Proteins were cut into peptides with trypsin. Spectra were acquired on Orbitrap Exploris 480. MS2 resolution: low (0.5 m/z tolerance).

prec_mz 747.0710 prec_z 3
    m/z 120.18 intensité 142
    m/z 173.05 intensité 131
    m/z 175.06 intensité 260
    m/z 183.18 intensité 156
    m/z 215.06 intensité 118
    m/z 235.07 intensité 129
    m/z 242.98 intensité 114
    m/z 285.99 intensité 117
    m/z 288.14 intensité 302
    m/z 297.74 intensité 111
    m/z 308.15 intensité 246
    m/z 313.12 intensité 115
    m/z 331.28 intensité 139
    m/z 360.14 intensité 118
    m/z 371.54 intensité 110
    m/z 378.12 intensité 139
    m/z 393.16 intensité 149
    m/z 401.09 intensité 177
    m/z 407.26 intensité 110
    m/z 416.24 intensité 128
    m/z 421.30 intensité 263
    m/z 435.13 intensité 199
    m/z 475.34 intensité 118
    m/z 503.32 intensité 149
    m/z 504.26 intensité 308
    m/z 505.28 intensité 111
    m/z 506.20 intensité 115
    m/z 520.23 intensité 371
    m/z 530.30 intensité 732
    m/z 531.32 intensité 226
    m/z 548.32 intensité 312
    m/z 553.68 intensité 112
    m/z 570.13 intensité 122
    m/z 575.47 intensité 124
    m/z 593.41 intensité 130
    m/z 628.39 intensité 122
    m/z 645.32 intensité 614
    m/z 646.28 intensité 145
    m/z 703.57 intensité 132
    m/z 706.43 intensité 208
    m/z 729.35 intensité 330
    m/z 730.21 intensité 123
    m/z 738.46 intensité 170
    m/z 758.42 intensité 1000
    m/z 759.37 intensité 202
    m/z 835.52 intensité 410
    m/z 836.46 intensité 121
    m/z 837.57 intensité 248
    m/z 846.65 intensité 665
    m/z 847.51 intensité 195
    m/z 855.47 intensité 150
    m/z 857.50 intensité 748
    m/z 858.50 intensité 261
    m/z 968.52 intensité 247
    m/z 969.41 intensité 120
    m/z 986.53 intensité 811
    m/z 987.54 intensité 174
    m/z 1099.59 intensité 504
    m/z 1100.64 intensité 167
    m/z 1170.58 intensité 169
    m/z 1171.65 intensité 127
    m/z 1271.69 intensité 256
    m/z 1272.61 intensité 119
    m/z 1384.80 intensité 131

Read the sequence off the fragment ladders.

Taking the precursor at m/z 747.0710 with its charge of 3+, we get a neutral mass of 2238.191 Da.

The y ladder begins at 19.018 (water plus a proton) and is read from the C-terminus:
y1 175.06: +156.04 = R
y2 288.14: +113.08 = L/I
y3 416.24: +128.10 = K/Q
y4 530.30: +114.06 = N
y6 758.42: +228.12 = a gap that may be D + L/I, or E + V, or M + P, or N + N (this step gives no order)
y7 857.50: +99.08 = V
y8 986.53: +129.03 = E
y9 1099.59: +113.06 = L/I
y10 1170.58: +70.99 = A
y11 1271.69: +101.11 = T
y12 1384.80: +113.11 = L/I
Delta (MH+ - last y): 854.40 = unidentified residues

Reading the b ions from the N-terminus, with a proton (1.007) as the start:
b 378.12: +377.11 = unidentified residues
b 435.13: +57.01 = G
b 548.32: +113.19 = L/I
b 968.52: +420.20 = unidentified residues

Joining the ladders at b 548.32 and y 1384.80: 307.09 = a gap that may be C(+57.02) + F, or C(+57.02) + M(+15.99) (this step gives no order)

What the steps support is <377.11>GL<307.09>LTALEV<228.12>N(K/Q)LR; they leave the rest open. Each L may be isoleucine.

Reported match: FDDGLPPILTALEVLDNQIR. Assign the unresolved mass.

377.11: FDD, 377.122 by calculation
307.09: PPI, 307.190 by calculation
228.12: LD, 228.111 by calculation
Calculated mass 2238.190 Da; observed 2238.191 Da.

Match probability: 0.99
Fragment matches: 175.06 (y1 +R), 288.14 (y2 +I), 416.24 (y3 +Q), 530.30 (y4 +N), 758.42 (y6 +LD), 857.50 (y7 +V), 986.53 (y8 +E), 1099.59 (y9 +L), 1170.58 (y10 +A), 1271.69 (y11 +T), 1384.80 (y12 +L), 846.65 (y15(2+) +PPI), 378.12 (b3 +FDD), 435.13 (b4 +G), 548.32 (b5 +L), 968.52 (b9), 360.14 (b3-18), 235.07 (a2), 520.23 (a5), 645.32 (y5 or b6), 855.47 (b8 or b16(2+)), 531.32 (y4+i), 759.37 (y6+i), 858.50 (y7+i), 969.41 (b9+i), 987.54 (y8+i), 1100.64 (y9+i), 1171.65 (y10+i), 1272.61 (y11+i)